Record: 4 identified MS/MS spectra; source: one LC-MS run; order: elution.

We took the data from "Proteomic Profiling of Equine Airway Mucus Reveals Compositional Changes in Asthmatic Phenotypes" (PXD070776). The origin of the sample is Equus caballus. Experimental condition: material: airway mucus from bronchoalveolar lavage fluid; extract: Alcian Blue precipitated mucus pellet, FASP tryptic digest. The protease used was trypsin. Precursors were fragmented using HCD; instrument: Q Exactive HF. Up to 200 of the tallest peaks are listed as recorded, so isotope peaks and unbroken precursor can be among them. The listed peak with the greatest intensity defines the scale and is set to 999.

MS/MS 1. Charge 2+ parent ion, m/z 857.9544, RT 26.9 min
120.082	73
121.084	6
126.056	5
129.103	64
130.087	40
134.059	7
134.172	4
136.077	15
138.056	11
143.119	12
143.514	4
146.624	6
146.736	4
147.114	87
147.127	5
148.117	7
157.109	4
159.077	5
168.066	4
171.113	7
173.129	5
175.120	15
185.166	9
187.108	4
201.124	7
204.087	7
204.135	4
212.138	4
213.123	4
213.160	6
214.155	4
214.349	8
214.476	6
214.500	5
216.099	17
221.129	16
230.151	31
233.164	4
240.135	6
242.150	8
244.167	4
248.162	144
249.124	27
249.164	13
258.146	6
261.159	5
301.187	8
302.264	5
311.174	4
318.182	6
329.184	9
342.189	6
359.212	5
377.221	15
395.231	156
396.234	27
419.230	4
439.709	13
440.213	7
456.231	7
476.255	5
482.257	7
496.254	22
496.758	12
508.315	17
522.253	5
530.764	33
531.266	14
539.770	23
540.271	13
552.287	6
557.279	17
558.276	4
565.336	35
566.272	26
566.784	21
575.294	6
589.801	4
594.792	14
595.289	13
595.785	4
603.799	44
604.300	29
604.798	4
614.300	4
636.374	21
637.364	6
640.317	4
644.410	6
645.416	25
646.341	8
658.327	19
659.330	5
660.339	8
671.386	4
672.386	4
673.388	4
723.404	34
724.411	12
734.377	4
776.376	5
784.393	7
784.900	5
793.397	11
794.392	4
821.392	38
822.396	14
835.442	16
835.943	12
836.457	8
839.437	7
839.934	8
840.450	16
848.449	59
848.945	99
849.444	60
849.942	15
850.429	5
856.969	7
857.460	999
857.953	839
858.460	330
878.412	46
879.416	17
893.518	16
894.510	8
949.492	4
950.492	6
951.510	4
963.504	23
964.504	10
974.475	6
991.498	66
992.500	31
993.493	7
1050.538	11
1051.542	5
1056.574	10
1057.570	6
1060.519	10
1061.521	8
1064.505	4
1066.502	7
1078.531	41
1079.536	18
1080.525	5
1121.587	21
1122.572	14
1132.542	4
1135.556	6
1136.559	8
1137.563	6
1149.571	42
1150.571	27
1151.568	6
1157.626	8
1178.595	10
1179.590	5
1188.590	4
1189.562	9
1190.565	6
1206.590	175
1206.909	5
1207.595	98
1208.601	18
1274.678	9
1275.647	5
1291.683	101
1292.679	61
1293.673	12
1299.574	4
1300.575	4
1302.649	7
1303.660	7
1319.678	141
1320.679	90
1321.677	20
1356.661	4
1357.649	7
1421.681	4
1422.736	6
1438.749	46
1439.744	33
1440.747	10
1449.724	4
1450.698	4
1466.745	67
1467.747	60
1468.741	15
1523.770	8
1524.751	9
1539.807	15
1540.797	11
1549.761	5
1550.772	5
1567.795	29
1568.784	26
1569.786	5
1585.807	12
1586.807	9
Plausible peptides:
#1 RANNTTYGLSAGIFTK as its M+1 isotope 99%
Backbone bonds with an ion: 13 of 15; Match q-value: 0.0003; Species: Equus caballus
Annotated peaks: 120.082: imm(F); 121.084: imm(F) isotope; 129.103: y1-H2O; 130.087: y1-NH3; 136.077: imm(Y); 143.119: internal GL-CO; 147.114: y1; 148.117: y1 isotope; 159.077: internal SA; 171.113: internal GL; 173.129: internal LS-CO; 201.124: internal LS; 216.099: internal NT; 221.129: internal FT-CO; 230.151: y2-H2O; 233.164: internal IF-CO; 240.135: internal GLS-H2O; 242.150: internal AGI; 248.162: y2; 249.124: internal FT; 249.164: y2 isotope; 258.146: internal GLS; 261.159: internal IF; 318.182: internal GIF; 329.184: internal GLSA; 342.189: b3; 377.221: y3-H2O; 395.231: y3; 396.234: y3 isotope; 419.230: internal GIFT; 439.709: b8++; 440.213: b8++ isotope; 456.231: b4; 496.254: b9++; 496.758: b9++ isotope; 508.315: y4; 530.764: b10-H2O++; 531.266: b10-H2O++ isotope; 539.770: b10++; 540.271: b10++ isotope; 557.279: b5; 565.336: y5; 575.294: b11++; 594.792: b12-H2O++; 595.289: b12-H2O++ isotope; 595.785: b12-H2O++ 2nd isotope; 603.799: b12++; 604.300: b12++ isotope; 604.798: b12++ 2nd isotope; 636.374: y6; 640.317: b6-H2O; 658.327: b6; 659.330: b6 isotope; 660.339: b13++; 723.404: y7; 724.411: y7 isotope; 784.393: b15++; 784.900: b15++ isotope; 793.397: a7; 821.392: b7; 822.396: b7 isotope; 848.449: precursor-H2O++; 848.945: precursor-NH3++; 849.444: precursor-NH3++ isotope; 849.942: precursor-NH3++ 2nd isotope; 878.412: b8; 879.416: b8 isotope; 893.518: y9; 963.504: a9; 964.504: a9 isotope; 974.475: b9-NH3; 991.498: b9; 992.500: b9 isotope; 1050.538: a10; 1051.542: a10 isotope; 1056.574: y10; 1057.570: y10 isotope; 1060.519: b10-H2O; 1061.521: b10-H2O isotope; 1078.531: b10; 1079.536: b10 isotope; 1132.542: b11-NH3; 1149.571: b11; 1150.571: b11 isotope; 1151.568: b11 2nd isotope; 1157.626: y11; 1178.595: a12; 1179.590: a12 isotope; 1188.590: b12-H2O; 1189.562: b12-NH3; 1190.565: b12-NH3 isotope; 1206.590: b12; 1207.595: b12 isotope; 1208.601: b12 2nd isotope; 1291.683: a13; 1292.679: a13 isotope; 1293.673: a13 2nd isotope; 1302.649: b13-NH3; 1303.660: b13-NH3 isotope; 1319.678: b13; 1320.679: b13 isotope; 1321.677: b13 2nd isotope; 1438.749: a14; 1439.744: a14 isotope; 1440.747: a14 2nd isotope; 1449.724: b14-NH3; 1466.745: b14; 1467.747: b14 isotope; 1468.741: b14 2nd isotope; 1550.772: b15-NH3; 1567.795: b15

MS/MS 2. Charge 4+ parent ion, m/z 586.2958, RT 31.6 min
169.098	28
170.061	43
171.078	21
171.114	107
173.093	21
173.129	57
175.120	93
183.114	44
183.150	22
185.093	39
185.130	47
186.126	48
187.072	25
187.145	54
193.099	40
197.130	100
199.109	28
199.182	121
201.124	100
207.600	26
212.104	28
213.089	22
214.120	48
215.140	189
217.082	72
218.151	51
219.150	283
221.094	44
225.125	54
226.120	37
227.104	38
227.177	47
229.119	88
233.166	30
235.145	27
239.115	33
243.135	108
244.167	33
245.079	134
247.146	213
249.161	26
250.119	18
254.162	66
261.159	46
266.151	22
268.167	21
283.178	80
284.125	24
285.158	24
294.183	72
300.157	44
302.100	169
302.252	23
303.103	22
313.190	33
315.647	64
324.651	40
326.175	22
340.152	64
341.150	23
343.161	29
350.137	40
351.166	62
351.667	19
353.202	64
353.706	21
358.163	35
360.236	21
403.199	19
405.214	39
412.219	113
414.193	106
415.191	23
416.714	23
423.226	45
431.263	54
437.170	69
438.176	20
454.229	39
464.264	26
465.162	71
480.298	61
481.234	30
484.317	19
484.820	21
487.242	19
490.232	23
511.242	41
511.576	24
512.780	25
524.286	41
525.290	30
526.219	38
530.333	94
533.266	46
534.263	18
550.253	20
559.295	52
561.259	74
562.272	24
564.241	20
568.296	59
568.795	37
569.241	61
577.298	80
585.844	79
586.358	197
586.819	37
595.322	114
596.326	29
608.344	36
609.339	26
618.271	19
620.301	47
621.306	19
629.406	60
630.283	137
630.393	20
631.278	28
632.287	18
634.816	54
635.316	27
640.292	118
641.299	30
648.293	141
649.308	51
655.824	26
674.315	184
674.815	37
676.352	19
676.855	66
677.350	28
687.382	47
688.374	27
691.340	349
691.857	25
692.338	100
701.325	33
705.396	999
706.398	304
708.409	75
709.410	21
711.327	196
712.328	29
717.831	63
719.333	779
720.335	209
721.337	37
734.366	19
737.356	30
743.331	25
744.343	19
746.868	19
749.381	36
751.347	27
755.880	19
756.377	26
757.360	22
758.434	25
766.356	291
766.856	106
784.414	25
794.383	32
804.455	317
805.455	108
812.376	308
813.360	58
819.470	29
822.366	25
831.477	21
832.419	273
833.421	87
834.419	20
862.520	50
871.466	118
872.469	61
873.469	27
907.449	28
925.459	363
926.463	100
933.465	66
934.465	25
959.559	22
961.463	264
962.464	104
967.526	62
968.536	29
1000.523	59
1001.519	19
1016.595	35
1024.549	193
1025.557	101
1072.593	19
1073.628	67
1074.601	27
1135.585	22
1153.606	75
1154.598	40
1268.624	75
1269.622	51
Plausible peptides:
#1 RPC[Carbamidomethyl]FSALELDEGYVPK[Carbamidomethyl]EFK 90%
Backbone bonds with an ion: 16 of 18; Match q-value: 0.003; Species: Equus caballus
Annotated peaks: 185.130: internal AL; 187.072: internal EG; 193.099: internal GY-CO; 197.130: internal VP; 201.124: internal LD-CO; 207.600: b3++; 215.140: internal LE-CO; 217.082: internal DE-CO; 221.094: internal GY; 225.125: internal LE-H2O; 229.119: internal LD; 243.135: internal LE; 245.079: internal DE; 254.162: b2; 283.178: internal PK[Carbamidomethyl]; 294.183: y2; 302.100: internal DEG; 303.103: internal DEG isotope; 315.647: b5-H2O++; 324.651: b5++; 340.152: internal ELD-H2O; 350.137: internal EGY; 351.166: b6-H2O++; 351.667: b6-H2O++ isotope; 353.202: y5++; 353.706: y5++ isotope; 358.163: internal ELD; 405.214: y3-H2O; 412.219: internal PK[Carbamidomethyl]E; 414.193: b3; 416.714: b7++; 423.226: y3; 465.162: internal DEGY; 481.234: b8++; 512.780: y8++; 533.266: a4; 561.259: b4; 568.296: y9-H2O++; 568.795: y9-H2O++ isotope; 577.298: y9++; 608.344: y4; 620.301: a5; 621.306: a5 isotope; 630.283: b5-H2O; 631.278: b5-NH3; 632.287: b5-NH3 isotope; 634.816: y10++; 635.316: y10++ isotope; 648.293: b5; 687.382: y5-H2O; 688.374: y5-NH3; 691.340: a6; 692.338: a6 isotope; 701.325: b6-H2O; 705.396: y5; 706.398: y5 isotope; 719.333: b6; 720.335: b6 isotope; 721.337: b6 2nd isotope; 746.868: y12-H2O++; 755.880: y12++; 756.377: y12++ isotope; 804.455: y6; 805.455: y6 isotope; 832.419: b7; 833.421: b7 isotope; 834.419: b7 2nd isotope; 933.465: a8; 934.465: a8 isotope; 961.463: b8; 962.464: b8 isotope; 967.526: y7; 968.536: y7 isotope; 1024.549: y8; 1025.557: y8 isotope; 1135.585: y9-H2O; 1153.606: y9; 1268.624: y10; 1269.622: y10 isotope

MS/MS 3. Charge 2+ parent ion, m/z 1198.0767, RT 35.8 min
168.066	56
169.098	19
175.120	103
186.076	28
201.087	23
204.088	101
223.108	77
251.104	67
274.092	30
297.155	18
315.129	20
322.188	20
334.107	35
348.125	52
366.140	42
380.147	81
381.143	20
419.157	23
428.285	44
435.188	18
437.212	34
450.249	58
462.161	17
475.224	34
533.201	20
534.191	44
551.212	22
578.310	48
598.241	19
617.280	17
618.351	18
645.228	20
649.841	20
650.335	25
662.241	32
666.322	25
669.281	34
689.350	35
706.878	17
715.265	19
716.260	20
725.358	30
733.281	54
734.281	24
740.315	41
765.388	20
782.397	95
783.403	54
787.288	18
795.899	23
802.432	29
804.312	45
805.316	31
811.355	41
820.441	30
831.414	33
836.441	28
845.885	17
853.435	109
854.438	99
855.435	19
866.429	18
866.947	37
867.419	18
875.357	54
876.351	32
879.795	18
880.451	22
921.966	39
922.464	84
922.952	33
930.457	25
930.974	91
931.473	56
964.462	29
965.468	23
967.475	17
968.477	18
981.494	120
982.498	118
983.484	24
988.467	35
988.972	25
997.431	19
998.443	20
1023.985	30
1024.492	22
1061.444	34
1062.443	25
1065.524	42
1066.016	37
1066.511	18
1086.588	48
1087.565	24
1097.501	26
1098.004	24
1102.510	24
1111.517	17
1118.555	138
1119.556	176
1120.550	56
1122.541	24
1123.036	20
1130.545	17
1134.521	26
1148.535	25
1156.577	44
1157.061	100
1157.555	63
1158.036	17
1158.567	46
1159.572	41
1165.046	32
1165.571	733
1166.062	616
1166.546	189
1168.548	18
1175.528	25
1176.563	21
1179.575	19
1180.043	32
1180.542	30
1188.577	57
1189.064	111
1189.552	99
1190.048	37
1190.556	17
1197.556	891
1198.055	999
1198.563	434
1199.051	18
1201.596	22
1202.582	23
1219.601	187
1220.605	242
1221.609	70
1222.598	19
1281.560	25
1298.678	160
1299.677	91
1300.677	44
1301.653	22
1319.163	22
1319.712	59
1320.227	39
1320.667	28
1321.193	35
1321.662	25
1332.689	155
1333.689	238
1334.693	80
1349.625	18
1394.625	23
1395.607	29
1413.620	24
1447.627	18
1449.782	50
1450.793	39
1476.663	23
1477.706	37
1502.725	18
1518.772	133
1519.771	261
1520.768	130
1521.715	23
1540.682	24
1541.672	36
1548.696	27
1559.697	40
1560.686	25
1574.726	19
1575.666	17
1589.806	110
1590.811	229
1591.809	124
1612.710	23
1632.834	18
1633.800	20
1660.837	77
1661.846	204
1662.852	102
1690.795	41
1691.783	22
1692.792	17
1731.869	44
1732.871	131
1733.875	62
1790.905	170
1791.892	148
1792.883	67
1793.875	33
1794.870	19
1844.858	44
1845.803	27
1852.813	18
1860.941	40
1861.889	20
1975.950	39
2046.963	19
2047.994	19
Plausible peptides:
#1 AEM[Oxidation]ADQAAAWLTHQAGFQGAFR as its M+2 isotope 90%
#2 AEM[Oxidation]ADQAAAWLTHQ[Deamidated]AGFQGAFR as its M+1 isotope 5%
Backbone bonds with an ion: 18 of 21; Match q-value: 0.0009; Species: Equus caballus
Annotated peaks for the first candidate: 175.120: y1; 201.087: b2; 315.129: internal ADQ; 322.188: y2; 334.107: internal M[Oxidation]AD; 348.125: b3; 419.157: b4; 450.249: y4; 534.191: b5; 578.310: y5; 645.228: b6-NH3; 662.241: b6; 715.265: b7-H2O; 716.260: b7-NH3; 733.281: b7; 734.281: b7 isotope; 782.397: y7; 783.403: y7 isotope; 787.288: b8-NH3; 804.312: b8; 805.316: b8 isotope; 853.435: y8; 854.438: y8 isotope; 855.435: y8 2nd isotope; 866.429: y16++; 875.357: b9; 921.966: y17-NH3++; 922.464: y17-NH3++ isotope; 930.457: y17++; 964.462: y9-NH3; 965.468: y9-NH3 isotope; 981.494: y9; 982.498: y9 isotope; 1061.444: b10; 1062.443: b10 isotope; 1118.555: y10; 1119.556: y10 isotope; 1120.550: y10 2nd isotope; 1201.596: y11-H2O; 1202.582: y11-NH3; 1219.601: y11; 1220.605: y11 isotope; 1221.609: y11 2nd isotope; 1332.689: y12; 1333.689: y12 isotope; 1334.693: y12 2nd isotope; 1394.625: b13-H2O; 1395.607: b13-NH3; 1518.772: y13; 1519.771: y13 isotope; 1520.768: y13 2nd isotope; 1540.682: b14; 1541.672: b14 isotope; 1589.806: y14; 1590.811: y14 isotope; 1591.809: y14 2nd isotope; 1660.837: y15; 1661.846: y15 isotope; 1662.852: y15 2nd isotope; 1731.869: y16; 1732.871: y16 isotope; 1733.875: y16 2nd isotope

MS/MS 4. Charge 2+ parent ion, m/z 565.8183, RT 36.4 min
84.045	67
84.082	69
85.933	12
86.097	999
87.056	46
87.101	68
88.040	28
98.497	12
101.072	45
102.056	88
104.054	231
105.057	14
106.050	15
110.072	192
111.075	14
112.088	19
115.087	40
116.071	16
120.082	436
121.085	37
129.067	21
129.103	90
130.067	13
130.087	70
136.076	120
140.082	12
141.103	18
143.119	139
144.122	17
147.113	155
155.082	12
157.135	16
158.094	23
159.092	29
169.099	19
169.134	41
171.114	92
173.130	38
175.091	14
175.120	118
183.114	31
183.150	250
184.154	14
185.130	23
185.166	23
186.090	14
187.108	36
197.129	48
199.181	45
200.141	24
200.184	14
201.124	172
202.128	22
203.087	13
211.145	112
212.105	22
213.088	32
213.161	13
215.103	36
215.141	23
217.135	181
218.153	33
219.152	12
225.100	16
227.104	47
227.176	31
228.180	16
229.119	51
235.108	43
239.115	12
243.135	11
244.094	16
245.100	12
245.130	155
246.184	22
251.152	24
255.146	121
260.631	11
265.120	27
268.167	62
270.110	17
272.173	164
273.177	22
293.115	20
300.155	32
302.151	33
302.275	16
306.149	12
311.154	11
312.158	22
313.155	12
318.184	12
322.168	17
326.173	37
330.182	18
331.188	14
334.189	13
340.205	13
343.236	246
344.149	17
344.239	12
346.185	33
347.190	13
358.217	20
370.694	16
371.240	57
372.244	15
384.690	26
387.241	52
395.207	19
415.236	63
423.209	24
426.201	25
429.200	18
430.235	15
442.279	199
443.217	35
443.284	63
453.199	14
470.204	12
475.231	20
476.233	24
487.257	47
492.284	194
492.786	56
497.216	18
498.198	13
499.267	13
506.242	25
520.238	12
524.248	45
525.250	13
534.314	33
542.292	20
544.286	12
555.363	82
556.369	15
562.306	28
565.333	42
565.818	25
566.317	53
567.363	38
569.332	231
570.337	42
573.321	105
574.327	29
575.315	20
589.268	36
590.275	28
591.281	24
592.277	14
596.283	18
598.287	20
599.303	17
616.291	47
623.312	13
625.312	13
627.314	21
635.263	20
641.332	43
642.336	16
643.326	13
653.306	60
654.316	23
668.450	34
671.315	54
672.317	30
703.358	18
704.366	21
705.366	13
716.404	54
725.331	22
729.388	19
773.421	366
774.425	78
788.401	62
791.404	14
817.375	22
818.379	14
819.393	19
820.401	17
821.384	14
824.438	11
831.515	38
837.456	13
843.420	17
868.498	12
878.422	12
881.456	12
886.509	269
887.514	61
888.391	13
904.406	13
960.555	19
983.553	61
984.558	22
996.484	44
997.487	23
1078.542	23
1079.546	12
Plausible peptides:
#1 FPLGFPEPVK 99%
Backbone bonds with an ion: 8 of 9; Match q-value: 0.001; Termini: one end was not made by the enzyme
Annotated peaks: 84.045: imm(E-H2O); 84.082: imm(K-NH3); 86.097: imm(L/I); 87.101: imm(L/I) isotope; 102.056: imm(E); 120.082: imm(F); 121.085: imm(F) isotope; 129.103: y1-H2O; 130.087: y1-NH3; 143.119: internal LG-CO; 144.122: internal LG-CO isotope; 147.113: y1; 169.134: internal PV-CO; 171.114: internal LG; 183.150: internal PL-CO; 184.154: internal PL-CO isotope; 197.129: internal PV; 211.145: internal PL; 217.135: a2; 227.104: internal PE; 245.130: b2; 246.184: y2; 268.167: internal PLG; 302.151: internal GFP; 318.184: internal LGF; 326.173: internal EPV; 340.205: b3-H2O; 343.236: y3; 344.239: y3 isotope; 358.217: b3; 387.241: a4; 415.236: b4; 492.284: y9++; 492.786: y9++ isotope; 534.314: a5; 562.306: b5; 565.818: precursor++; 569.332: y5; 570.337: y5 isotope; 641.332: internal PLGFPE; 642.336: internal PLGFPE isotope; 716.404: y6; 773.421: y7; 774.425: y7 isotope; 788.401: b7; 868.498: y8-H2O; 886.509: y8; 887.514: y8 isotope; 983.553: y9; 984.558: y9 isotope